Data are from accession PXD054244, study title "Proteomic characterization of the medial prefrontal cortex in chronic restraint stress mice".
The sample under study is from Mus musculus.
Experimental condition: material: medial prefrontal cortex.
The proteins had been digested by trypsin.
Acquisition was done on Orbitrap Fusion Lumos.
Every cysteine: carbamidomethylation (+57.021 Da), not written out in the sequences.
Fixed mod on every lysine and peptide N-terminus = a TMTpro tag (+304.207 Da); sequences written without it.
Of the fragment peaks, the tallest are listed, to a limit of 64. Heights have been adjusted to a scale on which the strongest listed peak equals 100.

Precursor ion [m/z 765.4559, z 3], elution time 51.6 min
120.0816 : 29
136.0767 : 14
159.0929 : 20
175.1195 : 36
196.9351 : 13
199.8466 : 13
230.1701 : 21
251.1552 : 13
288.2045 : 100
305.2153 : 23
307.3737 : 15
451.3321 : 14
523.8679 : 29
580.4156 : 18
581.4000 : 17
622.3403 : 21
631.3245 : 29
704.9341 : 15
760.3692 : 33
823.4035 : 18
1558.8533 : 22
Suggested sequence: KPVIIIFDEPMDIR - strong
Mods: only the fixed ones
Precursor error: +4.1 ppm
Backbone bonds with an ion: 6 of 13
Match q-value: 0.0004
Observed mass: 2293.346 Da
Order taken from the database: K1-I4, I6-D8, P10-D12
Labelled peaks: 120.08 imm F | 175.12 y1 | 288.20 y2 | 305.22 whole tag | 523.87 b4(2+) | 580.42 b5(2+) | 631.32 y5 | 760.37 y6